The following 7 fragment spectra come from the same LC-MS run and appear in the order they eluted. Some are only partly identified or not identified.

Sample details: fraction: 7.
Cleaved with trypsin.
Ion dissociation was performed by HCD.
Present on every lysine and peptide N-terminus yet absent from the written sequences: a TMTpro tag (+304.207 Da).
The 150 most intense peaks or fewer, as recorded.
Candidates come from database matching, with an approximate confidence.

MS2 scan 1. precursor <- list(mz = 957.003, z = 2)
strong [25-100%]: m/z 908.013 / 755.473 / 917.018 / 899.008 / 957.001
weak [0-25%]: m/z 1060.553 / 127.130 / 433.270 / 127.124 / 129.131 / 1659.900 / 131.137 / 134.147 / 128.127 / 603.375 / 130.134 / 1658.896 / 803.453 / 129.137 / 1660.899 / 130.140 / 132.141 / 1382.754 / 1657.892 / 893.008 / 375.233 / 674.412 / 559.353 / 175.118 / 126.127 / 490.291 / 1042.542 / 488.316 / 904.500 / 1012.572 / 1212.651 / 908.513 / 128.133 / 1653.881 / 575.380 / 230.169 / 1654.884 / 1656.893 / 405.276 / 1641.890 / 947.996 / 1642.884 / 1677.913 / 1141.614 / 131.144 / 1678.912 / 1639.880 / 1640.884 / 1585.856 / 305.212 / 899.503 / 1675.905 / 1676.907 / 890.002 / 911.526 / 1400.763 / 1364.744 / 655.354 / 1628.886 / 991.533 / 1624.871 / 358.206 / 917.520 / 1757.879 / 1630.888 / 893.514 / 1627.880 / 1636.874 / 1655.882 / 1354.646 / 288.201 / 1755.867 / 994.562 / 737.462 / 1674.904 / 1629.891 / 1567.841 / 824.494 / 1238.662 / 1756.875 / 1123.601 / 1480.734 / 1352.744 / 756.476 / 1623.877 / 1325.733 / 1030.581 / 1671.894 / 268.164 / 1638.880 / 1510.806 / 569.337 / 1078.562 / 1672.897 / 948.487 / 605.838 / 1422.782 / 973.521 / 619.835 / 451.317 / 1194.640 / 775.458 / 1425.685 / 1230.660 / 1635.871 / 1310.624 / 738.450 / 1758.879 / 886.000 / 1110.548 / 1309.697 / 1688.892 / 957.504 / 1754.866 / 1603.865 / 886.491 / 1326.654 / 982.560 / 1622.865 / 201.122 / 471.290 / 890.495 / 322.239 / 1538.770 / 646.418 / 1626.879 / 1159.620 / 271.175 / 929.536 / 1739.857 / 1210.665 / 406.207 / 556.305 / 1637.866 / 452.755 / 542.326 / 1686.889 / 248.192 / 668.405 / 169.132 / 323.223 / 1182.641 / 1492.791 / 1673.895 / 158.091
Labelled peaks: 175.118 is y1 +R, 288.201 is y2 +L, 375.233 is y3 +S, 488.316 is y4 +I, 559.353 is y5 +A, 755.473 is y7 +PV, 1110.548 is y10 +TSS(+79.97), 1310.624 is y12 +AE, 1480.734 is y14 +GL, 433.270 is b1 +Q, 490.291 is b2 +G, 603.375 is b3 +L, 674.412 is b4 +A, 803.453 is b5 +E, 904.500 is b6 +T, 991.533 is b7 +S, 1354.646 is b10 +S(+79.97)PV, 1425.685 is b11 +A, 1538.770 is b12 +I, 158.091 is y1-NH3, 271.175 is y2-NH3, 358.206 is y3-NH3, 471.290 is y4-NH3, 542.326 is y5-NH3, 737.462 is y7-H2O, 738.450 is y7-NH3, 824.494 is y8-H3PO4, 911.526 is y9-H3PO4, 1012.572 is y10-H3PO4, 1141.614 is y11-H3PO4, 1212.651 is y12-H3PO4, 1325.733 is y13-H3PO4, 1382.754 is y14-H3PO4, 973.521 is b7-H2O, 1060.553 is b8-H3PO4, 405.276 is a1, 575.380 is a3, 646.418 is a4, 775.458 is a5, 1326.654 is a10, 908.013 is precursor-H3PO4^2+, 947.996 is precursor-H2O^2+, 957.001 is precursor^2+, 201.122 is internal-IS, 268.164 is internal-PVA, 305.212 is tag ion, 126.127 is reporter, 127.124 is reporter, 127.130 is reporter, 128.127 is reporter, 128.133 is reporter, 129.131 is reporter, 129.137 is reporter, 130.134 is reporter, 130.140 is reporter, 131.137 is reporter, 131.144 is reporter, 132.141 is reporter, 134.147 is reporter, 756.476 is y7 13C, 908.513 is precursor-H3PO4^2+ 13C, 957.504 is precursor^2+ 13C
Candidates:
1. QGLAETSS(+79.97)PVAISLR (prob. 99%)
Monoisotopic mass: 1911.9991 Da
Order taken from the database: P9-V10

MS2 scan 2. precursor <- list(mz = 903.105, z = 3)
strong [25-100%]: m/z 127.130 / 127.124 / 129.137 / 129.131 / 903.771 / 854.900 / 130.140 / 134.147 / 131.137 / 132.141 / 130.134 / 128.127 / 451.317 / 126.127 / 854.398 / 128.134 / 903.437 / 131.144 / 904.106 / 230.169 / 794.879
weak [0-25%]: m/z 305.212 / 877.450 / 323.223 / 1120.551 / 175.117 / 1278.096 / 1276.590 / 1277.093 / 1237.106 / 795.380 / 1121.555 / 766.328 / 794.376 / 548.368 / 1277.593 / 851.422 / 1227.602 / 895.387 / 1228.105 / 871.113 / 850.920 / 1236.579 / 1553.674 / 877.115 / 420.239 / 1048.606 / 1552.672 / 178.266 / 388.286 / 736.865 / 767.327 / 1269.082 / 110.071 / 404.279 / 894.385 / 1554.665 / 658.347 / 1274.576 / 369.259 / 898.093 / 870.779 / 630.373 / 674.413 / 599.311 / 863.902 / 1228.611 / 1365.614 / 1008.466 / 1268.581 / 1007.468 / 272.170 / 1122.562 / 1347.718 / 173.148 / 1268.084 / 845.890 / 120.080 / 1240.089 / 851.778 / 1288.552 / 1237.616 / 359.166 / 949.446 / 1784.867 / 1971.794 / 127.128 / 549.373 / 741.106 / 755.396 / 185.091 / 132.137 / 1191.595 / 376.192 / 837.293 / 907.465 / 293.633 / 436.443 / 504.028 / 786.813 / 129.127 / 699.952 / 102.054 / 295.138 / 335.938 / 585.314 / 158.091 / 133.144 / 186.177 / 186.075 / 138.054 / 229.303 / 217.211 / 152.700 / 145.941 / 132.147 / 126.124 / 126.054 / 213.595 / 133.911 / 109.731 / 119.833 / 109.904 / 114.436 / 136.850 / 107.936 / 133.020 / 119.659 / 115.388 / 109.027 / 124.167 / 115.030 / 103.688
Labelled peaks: 175.117 is y1 +R, 376.192 is y3 +NS, 766.328 is y7, 894.385 is y8 +Q, 1007.468 is y9 +L, 1120.551 is y10 +L, 369.259 is b1^2+ +K, 736.865 is b6^2+, 794.376 is b7^2+ +D, 850.920 is b8^2+ +L, 907.465 is b9^2+ +L, 158.091 is y1-NH3, 359.166 is y3-NH3, 102.054 is Imm-E, 120.080 is Imm-F, 305.212 is tag ion, 126.124 is reporter, 126.127 is reporter, 127.124 is reporter, 127.128 is reporter, 127.130 is reporter, 128.127 is reporter, 128.134 is reporter, 129.127 is reporter, 129.131 is reporter, 129.137 is reporter, 130.134 is reporter, 130.140 is reporter, 131.137 is reporter, 131.144 is reporter, 132.137 is reporter, 132.141 is reporter, 132.147 is reporter, 133.144 is reporter, 134.147 is reporter, 767.327 is y7 13C, 794.879 is b7^2+ 13C, 795.380 is b7^2+ 13C2, 851.422 is b8^2+ 13C, 1008.466 is y9 13C, 1121.555 is y10 13C, 1122.562 is y10 13C2
Candidates:
1. KSY(+79.97)EFEDLLQSSSENSR (prob. 98%)
Monoisotopic mass: 2706.3035 Da
Order taken from the database: S2-E6, S11-E14, N15-S16

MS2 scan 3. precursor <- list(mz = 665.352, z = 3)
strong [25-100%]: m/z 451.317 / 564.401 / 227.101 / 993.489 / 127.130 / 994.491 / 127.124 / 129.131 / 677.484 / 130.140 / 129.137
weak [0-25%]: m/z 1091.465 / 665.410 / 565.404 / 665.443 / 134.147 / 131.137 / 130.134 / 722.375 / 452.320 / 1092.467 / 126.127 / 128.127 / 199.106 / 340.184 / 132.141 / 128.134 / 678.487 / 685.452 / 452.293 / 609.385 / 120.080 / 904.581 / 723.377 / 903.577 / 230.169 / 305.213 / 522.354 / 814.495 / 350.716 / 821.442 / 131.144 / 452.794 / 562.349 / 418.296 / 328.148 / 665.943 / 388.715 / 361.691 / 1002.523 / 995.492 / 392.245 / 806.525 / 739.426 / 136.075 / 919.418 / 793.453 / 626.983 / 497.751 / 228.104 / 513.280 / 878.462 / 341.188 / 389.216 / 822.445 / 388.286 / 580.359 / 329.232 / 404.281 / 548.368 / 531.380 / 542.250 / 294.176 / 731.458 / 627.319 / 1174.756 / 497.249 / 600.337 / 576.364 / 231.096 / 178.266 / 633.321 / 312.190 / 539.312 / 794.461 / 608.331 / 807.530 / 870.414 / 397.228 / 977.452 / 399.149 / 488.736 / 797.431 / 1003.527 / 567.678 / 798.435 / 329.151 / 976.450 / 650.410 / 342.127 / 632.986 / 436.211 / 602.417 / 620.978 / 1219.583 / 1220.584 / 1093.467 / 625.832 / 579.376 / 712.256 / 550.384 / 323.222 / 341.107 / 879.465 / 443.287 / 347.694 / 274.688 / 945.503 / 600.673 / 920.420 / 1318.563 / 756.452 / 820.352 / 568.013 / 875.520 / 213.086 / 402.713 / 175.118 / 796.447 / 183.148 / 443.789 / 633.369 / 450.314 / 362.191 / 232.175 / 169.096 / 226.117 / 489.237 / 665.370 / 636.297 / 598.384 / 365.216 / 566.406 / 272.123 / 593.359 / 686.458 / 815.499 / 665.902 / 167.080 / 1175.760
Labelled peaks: 451.317 is y1 +K, 564.401 is y2 +I, 677.484 is y3 +I, 806.525 is y4 +E, 903.577 is y5 +P, 452.293 is y5^2+, 392.245 is b1 +S, 539.312 is b2 +F, 820.352 is b4 +S(+79.97)N, 919.418 is b5 +V, 1091.465 is b7 +GD, 443.287 is y5-H2O^2+, 608.331 is b3-H3PO4, 722.375 is b4-H3PO4, 821.442 is b5-H3PO4, 878.462 is b6-H3PO4, 993.489 is b7-H3PO4, 1219.583 is b9-H3PO4, 199.106 is internal-PE-CO, 213.086 is internal-DP, 227.101 is internal-PE, 272.123 is internal-VGD, 340.184 is internal-PEI, 342.127 is internal-DPE, 399.149 is internal-GDPE, 120.080 is Imm-F, 305.213 is tag ion, 126.127 is reporter, 127.124 is reporter, 127.130 is reporter, 128.127 is reporter, 128.134 is reporter, 129.131 is reporter, 129.137 is reporter, 130.134 is reporter, 130.140 is reporter, 131.137 is reporter, 131.144 is reporter, 132.141 is reporter, 134.147 is reporter, 228.104 is internal-PE 13C, 341.188 is internal-PEI 13C, 443.789 is y5-H2O^2+ 13C, 452.320 is y1 13C, 452.794 is y5^2+ 13C, 565.404 is y2 13C, 566.406 is y2 13C2, 678.487 is y3 13C, 723.377 is b4-H3PO4 13C, 807.530 is y4 13C, 822.445 is b5-H3PO4 13C, 879.465 is b6-H3PO4 13C, 904.581 is y5 13C, 920.420 is b5 13C, 994.491 is b7-H3PO4 13C, 995.492 is b7-H3PO4 13C2, 1092.467 is b7 13C, 1093.467 is b7 13C2, 1220.584 is b9-H3PO4 13C
Candidates:
1. SFS(+79.97)NVGDPEIIK (prob. 98%)
Monoisotopic mass: 1993.0419 Da
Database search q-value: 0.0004
Order taken from the database: S3-N4, G6-D7

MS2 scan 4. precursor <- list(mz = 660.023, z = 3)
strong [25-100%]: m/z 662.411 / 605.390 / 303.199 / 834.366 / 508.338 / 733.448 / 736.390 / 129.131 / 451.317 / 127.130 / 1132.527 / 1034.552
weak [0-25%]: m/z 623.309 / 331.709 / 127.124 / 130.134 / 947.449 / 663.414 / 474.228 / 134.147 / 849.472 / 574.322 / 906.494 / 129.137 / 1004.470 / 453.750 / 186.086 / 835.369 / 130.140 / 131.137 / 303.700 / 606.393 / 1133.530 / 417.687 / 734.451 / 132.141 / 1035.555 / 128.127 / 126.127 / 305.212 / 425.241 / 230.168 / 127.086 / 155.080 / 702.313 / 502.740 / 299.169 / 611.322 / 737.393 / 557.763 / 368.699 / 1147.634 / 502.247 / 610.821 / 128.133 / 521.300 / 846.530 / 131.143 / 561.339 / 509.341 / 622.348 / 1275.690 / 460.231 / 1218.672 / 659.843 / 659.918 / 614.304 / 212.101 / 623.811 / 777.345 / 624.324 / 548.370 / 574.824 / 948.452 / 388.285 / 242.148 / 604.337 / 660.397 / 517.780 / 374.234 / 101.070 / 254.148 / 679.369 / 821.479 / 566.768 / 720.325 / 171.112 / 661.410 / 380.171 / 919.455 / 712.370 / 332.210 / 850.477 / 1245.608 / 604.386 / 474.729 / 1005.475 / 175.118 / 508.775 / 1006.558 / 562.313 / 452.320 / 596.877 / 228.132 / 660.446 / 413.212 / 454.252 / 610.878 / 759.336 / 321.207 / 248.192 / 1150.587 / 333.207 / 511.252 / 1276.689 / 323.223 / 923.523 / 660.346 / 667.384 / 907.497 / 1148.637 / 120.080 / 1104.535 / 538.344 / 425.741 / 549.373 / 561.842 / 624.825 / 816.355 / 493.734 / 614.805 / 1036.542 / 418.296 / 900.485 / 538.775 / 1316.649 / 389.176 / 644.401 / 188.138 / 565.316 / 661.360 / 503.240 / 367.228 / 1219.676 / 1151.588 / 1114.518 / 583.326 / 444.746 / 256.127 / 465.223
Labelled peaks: 451.317 is y1 +K, 508.338 is y2 +G, 605.390 is y3 +P, 303.199 is y3^2+, 662.411 is y4 +G, 331.709 is y4^2+, 733.448 is y5 +A, 367.228 is y5^2+, 846.530 is y6 +L, 720.325 is b3 +S(+79.97)FT, 777.345 is b4 +G, 834.366 is b5 +G, 947.449 is b6 +L, 1004.470 is b7 +G, 1132.527 is b8 +Q, 1245.608 is b9 +L, 1316.649 is b10 +A, 644.401 is y4-H2O, 521.300 is b2-H3PO4, 622.348 is b3-H3PO4, 702.313 is b3-H2O, 679.369 is b4-H3PO4, 759.336 is b4-H2O, 736.390 is b5-H3PO4, 816.355 is b5-H2O, 849.472 is b6-H3PO4, 906.494 is b7-H3PO4, 1034.552 is b8-H3PO4, 1114.518 is b8-H2O, 1147.634 is b9-H3PO4, 1218.672 is b10-H3PO4, 1275.690 is b11-H3PO4, 919.455 is a6, 1104.535 is a8, 127.086 is internal-GP-CO, 155.080 is internal-GP, 171.112 is internal-GL, 186.086 is internal-GQ, 212.101 is internal-GPG, 228.132 is internal-GGL, 242.148 is internal-QL, 299.169 is internal-LGQ, 101.070 is Imm-Q, 120.080 is Imm-F, 305.212 is tag ion, 126.127 is reporter, 127.124 is reporter, 127.130 is reporter, 128.127 is reporter, 128.133 is reporter, 129.131 is reporter, 129.137 is reporter, 130.134 is reporter, 130.140 is reporter, 131.137 is reporter, 131.143 is reporter, 132.141 is reporter, 134.147 is reporter, 303.700 is y3^2+ 13C, 332.210 is y4^2+ 13C, 452.320 is y1 13C, 509.341 is y2 13C, 606.393 is y3 13C, 663.414 is y4 13C, 734.451 is y5 13C, 737.393 is b5-H3PO4 13C, 835.369 is b5 13C, 850.477 is b6-H3PO4 13C, 907.497 is b7-H3PO4 13C, 948.452 is b6 13C, 1005.475 is b7 13C, 1035.555 is b8-H3PO4 13C, 1133.530 is b8 13C, 1148.637 is b9-H3PO4 13C, 1219.676 is b10-H3PO4 13C, 1276.689 is b11-H3PO4 13C
Candidates:
1. S(+79.97)FTGGLGQLAGPGK (prob. 99%)
Monoisotopic mass: 1977.0582 Da
Order taken from the database: S1-T3

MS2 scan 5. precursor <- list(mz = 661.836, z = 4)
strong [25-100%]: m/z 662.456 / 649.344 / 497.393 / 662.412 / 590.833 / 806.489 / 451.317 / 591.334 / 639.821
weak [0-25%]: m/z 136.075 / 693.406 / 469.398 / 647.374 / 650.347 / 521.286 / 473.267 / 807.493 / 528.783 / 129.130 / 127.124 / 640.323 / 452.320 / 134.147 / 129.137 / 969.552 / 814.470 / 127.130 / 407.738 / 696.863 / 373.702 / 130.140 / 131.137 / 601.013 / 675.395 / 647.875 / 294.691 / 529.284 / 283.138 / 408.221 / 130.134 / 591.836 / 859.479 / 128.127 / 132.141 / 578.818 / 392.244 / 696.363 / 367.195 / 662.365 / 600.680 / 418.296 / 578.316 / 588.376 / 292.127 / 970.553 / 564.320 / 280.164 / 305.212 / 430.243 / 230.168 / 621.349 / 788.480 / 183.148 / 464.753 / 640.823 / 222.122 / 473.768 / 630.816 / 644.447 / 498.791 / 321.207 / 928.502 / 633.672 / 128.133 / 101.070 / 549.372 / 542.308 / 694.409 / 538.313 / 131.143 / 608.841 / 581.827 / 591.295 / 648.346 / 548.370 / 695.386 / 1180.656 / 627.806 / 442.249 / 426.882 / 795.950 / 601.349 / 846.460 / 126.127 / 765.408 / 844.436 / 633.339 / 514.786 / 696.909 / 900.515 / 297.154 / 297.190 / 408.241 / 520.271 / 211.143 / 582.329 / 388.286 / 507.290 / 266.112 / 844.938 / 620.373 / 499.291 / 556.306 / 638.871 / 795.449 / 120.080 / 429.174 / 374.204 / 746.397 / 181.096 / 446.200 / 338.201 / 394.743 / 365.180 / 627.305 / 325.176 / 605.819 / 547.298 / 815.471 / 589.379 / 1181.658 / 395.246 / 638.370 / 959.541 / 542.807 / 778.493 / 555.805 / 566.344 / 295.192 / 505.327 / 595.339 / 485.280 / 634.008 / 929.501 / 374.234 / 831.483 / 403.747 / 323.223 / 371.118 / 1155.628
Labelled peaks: 451.317 is y1 +K, 588.376 is y2 +H, 294.691 is y2^2+, 814.470 is y4 +PE, 407.738 is y4^2+, 591.295 is y7^2+ +SLS(+79.97), 639.821 is y8^2+ +P, 426.882 is y8^3+, 696.363 is y9^2+ +L, 392.244 is b1 +S, 521.286 is b2 +E, 649.344 is b3 +Q, 746.397 is b4 +P, 859.479 is b5 +L, 442.249 is y5-H3PO4^2+, 498.791 is y6-H3PO4^2+, 542.308 is y7-H3PO4^2+, 1180.656 is y8-H3PO4, 590.833 is y8-H3PO4^2+, 630.816 is y8-H2O^2+, 647.374 is y9-H3PO4^2+, 696.909 is y10-H3PO4^2+, 844.436 is y12-H3PO4^2+, 928.502 is b6-H3PO4, 1155.628 is b8-H3PO4, 621.349 is a3, 831.483 is a5, 101.070 is Imm-Q, 305.212 is tag ion, 126.127 is reporter, 127.124 is reporter, 127.130 is reporter, 128.127 is reporter, 128.133 is reporter, 129.130 is reporter, 129.137 is reporter, 130.134 is reporter, 130.140 is reporter, 131.137 is reporter, 131.143 is reporter, 132.141 is reporter, 134.147 is reporter, 295.192 is y2^2+ 13C, 408.241 is y4^2+ 13C, 452.320 is y1 13C, 499.291 is y6-H3PO4^2+ 13C, 542.807 is y7-H3PO4^2+ 13C, 589.379 is y2 13C, 591.334 is y8-H3PO4^2+ 13C, 591.836 is y8-H3PO4^2+ 13C2, 640.323 is y8^2+ 13C, 640.823 is y8^2+ 13C2, 647.875 is y9-H3PO4^2+ 13C, 650.347 is b3 13C, 696.863 is y9^2+ 13C, 815.471 is y4 13C, 844.938 is y12-H3PO4^2+ 13C, 929.501 is b6-H3PO4 13C, 1181.658 is y8-H3PO4 13C
Candidates:
1. SEQPLS(+79.97)QVLPSLS(+79.97)PEHK (prob. 99%)
Monoisotopic mass: 2643.3207 Da
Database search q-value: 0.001
Order taken from the database: S6-V8, S11-S13, P14-E15

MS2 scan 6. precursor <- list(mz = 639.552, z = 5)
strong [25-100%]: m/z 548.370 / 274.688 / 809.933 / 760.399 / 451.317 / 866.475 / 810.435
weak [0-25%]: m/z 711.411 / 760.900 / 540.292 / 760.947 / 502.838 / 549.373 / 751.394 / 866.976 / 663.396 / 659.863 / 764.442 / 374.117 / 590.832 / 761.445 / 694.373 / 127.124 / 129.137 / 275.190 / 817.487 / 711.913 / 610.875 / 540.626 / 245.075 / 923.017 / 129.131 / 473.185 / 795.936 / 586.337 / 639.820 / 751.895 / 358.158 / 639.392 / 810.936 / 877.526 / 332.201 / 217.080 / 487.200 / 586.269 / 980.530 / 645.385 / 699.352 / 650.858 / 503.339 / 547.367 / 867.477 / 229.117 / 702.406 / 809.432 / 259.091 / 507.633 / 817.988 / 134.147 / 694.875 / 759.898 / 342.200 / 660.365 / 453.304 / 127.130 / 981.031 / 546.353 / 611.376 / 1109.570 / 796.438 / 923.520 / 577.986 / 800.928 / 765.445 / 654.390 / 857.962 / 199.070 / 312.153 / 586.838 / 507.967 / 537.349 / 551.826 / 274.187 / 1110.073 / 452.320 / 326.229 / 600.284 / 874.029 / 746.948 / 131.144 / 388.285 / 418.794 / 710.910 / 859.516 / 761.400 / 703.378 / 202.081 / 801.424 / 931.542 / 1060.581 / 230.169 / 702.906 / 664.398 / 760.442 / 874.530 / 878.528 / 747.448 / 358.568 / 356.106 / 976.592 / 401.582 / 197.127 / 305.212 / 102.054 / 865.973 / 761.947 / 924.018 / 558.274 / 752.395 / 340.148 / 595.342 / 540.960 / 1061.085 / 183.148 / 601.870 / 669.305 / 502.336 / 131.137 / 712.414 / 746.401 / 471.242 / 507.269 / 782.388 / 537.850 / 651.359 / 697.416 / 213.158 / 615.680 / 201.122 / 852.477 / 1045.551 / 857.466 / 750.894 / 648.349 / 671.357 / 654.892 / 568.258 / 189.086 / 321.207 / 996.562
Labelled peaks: 451.317 is y1 +K, 548.370 is y2 +P, 274.688 is y2^2+, 663.396 is y3 +D, 332.201 is y3^2+, 764.442 is y4 +T, 877.526 is y5 +L, 976.592 is y6 +V, 418.794 is b2^2+ +KV, 551.826 is b4^2+ +S(+79.97)V, 595.342 is b5^2+ +S, 659.863 is b6^2+ +E, 703.378 is b7^2+ +S, 760.399 is b8^2+ +N, 809.933 is b9^2+ +V, 866.475 is b10^2+ +L, 923.017 is b11^2+ +L, 980.530 is b12^2+ +D, 1109.570 is b14^2+ +EE, 645.385 is y3-H2O, 859.516 is y5-H2O, 453.304 is b3-H3PO4^2+, 502.838 is b4-H3PO4^2+, 546.353 is b5-H3PO4^2+, 586.337 is b5-H2O^2+, 610.875 is b6-H3PO4^2+, 650.858 is b6-H2O^2+, 654.390 is b7-H3PO4^2+, 694.373 is b7-H2O^2+, 711.411 is b8-H3PO4^2+, 751.394 is b8-H2O^2+, 760.947 is b9-H3PO4^2+, 800.928 is b9-H2O^2+, 817.487 is b10-H3PO4^2+, 857.466 is b10-H2O^2+, 857.962 is b10-NH3^2+, 874.029 is b11-H3PO4^2+, 931.542 is b12-H3PO4^2+, 1060.581 is b14-H3PO4^2+, 189.086 is internal-SE-CO, 199.070 is internal-SE-H2O, 201.122 is internal-LD-CO, 202.081 is internal-SN, 213.158 is internal-VL, 217.080 is internal-SE, 229.117 is internal-LD, 245.075 is internal-DE, 259.091 is internal-EE, 340.148 is internal-LDE-H2O, 342.200 is internal-LLD, 356.106 is internal-DEE-H2O, 358.158 is internal-LDE, 374.117 is internal-DEE, 471.242 is internal-LLDE, 473.185 is internal-DEEV, 487.200 is internal-LDEE, 102.054 is Imm-E, 305.212 is tag ion, 127.124 is reporter, 127.130 is reporter, 129.131 is reporter, 129.137 is reporter, 131.137 is reporter, 131.144 is reporter, 134.147 is reporter, 275.190 is y2^2+ 13C, 452.320 is y1 13C, 503.339 is b4-H3PO4^2+ 13C, 549.373 is y2 13C, 586.838 is b5-H2O^2+ 13C, 611.376 is b6-H3PO4^2+ 13C, 651.359 is b6-H2O^2+ 13C, 654.892 is b7-H3PO4^2+ 13C, 660.365 is b6^2+ 13C, 664.398 is y3 13C, 694.875 is b7-H2O^2+ 13C, 711.913 is b8-H3PO4^2+ 13C, 712.414 is b8-H3PO4^2+ 13C2, 751.895 is b8-H2O^2+ 13C, 752.395 is b8-H2O^2+ 13C2, 760.900 is b8^2+ 13C, 761.400 is b8^2+ 13C2, 761.445 is b9-H3PO4^2+ 13C, 761.947 is b9-H3PO4^2+ 13C2, 765.445 is y4 13C, 801.424 is b9-H2O^2+ 13C, 810.435 is b9^2+ 13C, 810.936 is b9^2+ 13C2, 817.988 is b10-H3PO4^2+ 13C, 866.976 is b10^2+ 13C, 867.477 is b10^2+ 13C2, 874.530 is b11-H3PO4^2+ 13C, 878.528 is y5 13C, 923.520 is b11^2+ 13C, 924.018 is b11^2+ 13C2, 981.031 is b12^2+ 13C, 1061.085 is b14-H3PO4^2+ 13C, 1110.073 is b14^2+ 13C
Candidates:
1. KVS(+79.97)VSESNVLLDEEVLTDPK (prob. 98%)
Monoisotopic mass: 3192.7352 Da
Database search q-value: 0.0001
Order taken from the database: K1-V2, S3-V4

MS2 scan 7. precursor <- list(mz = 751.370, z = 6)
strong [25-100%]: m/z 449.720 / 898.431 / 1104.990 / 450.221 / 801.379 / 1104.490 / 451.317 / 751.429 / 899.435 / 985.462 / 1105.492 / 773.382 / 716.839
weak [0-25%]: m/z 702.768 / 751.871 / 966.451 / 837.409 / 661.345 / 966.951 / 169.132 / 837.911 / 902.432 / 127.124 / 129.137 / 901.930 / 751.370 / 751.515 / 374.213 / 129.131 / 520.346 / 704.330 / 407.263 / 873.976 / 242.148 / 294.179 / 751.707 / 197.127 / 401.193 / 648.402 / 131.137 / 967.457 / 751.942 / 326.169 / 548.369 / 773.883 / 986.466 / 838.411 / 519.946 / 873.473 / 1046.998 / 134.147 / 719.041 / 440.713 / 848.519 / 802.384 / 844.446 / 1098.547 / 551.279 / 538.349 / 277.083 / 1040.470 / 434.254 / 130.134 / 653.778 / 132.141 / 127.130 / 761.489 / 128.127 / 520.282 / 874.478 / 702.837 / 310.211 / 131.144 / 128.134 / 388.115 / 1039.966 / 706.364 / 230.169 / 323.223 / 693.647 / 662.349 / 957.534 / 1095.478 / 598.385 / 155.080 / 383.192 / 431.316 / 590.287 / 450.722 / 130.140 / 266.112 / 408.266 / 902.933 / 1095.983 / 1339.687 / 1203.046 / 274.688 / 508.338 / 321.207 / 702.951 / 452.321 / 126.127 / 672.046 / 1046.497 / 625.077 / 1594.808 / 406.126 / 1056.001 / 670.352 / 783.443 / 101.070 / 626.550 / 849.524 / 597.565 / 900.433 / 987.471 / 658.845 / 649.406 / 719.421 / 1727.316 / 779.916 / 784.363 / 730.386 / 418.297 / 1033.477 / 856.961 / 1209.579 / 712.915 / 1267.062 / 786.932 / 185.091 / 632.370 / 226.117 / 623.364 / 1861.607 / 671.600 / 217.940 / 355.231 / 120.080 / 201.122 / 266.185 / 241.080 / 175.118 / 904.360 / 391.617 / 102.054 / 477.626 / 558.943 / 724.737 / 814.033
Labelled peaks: 175.118 is y1 +R, 374.213 is y4 +AGA, 590.287 is y6 +TD, 704.330 is y7 +N, 801.379 is y8 +P, 401.193 is y8^2+, 898.431 is y9 +P, 449.720 is y9^2+, 985.462 is y10 +S, 1098.547 is y11 +L, 1339.687 is y13 +IQ, 670.352 is y13^2+, 873.473 is y17^2+, 434.254 is b1 +E, 716.839 is b10^2+, 773.382 is b11^2+ +L, 837.409 is b12^2+ +Q, 901.930 is b13^2+ +E, 966.451 is b14^2+ +E, 1039.966 is b15^2+ +M(+15.99), 1104.490 is b16^2+ +E, 1267.062 is b19^2+ +PVE, 440.713 is y9-H2O^2+, 1209.579 is y12-NH3, 661.345 is b4-H3PO4, 1095.478 is b16-H2O^2+, 751.370 is precursor^6+, 155.080 is internal-GP, 169.132 is internal-PV-CO, 185.091 is internal-SP, 197.127 is internal-PV, 201.122 is internal-LS, 226.117 is internal-GPA, 242.148 is internal-IQ, 277.083 is internal-EM(+15.99), 294.179 is internal-PPV, 310.211 is internal-PVL, 326.169 is internal-EPV, 355.231 is internal-IQL, 383.192 is internal-PVEG, 388.115 is internal-EEM(+15.99)-H2O, 406.126 is internal-EEM(+15.99), 407.263 is internal-PPVL, 520.346 is internal-PPVLI, 551.279 is internal-PVEGPA, 648.402 is internal-PPVLIQ, 101.070 is Imm-Q, 102.054 is Imm-E, 126.127 is reporter, 127.124 is reporter, 127.130 is reporter, 128.127 is reporter, 128.134 is reporter, 129.131 is reporter, 129.137 is reporter, 130.134 is reporter, 130.140 is reporter, 131.137 is reporter, 131.144 is reporter, 132.141 is reporter, 134.147 is reporter, 408.266 is internal-PPVL 13C, 450.221 is y9^2+ 13C, 450.722 is y9^2+ 13C2, 649.406 is internal-PPVLIQ 13C, 662.349 is b4-H3PO4 13C, 773.883 is b11^2+ 13C, 802.384 is y8 13C, 837.911 is b12^2+ 13C, 838.411 is b12^2+ 13C2, 873.976 is y17^2+ 13C, 874.478 is y17^2+ 13C2, 899.435 is y9 13C, 900.433 is y9 13C2, 902.432 is b13^2+ 13C, 902.933 is b13^2+ 13C2, 966.951 is b14^2+ 13C, 967.457 is b14^2+ 13C2, 986.466 is y10 13C, 987.471 is y10 13C2, 1040.470 is b15^2+ 13C, 1095.983 is b16-H2O^2+ 13C, 1104.990 is b16^2+ 13C, 1105.492 is b16^2+ 13C2
Candidates:
1. EASS(+79.97)PPTHIQLQEEM(+15.99)EPVEGPAPPVLIQLSPPNTDAGAR (prob. 65%)
2. EAS(+79.97)SPPTHIQLQEEM(+15.99)EPVEGPAPPVLIQLSPPNTDAGAR (prob. 35%)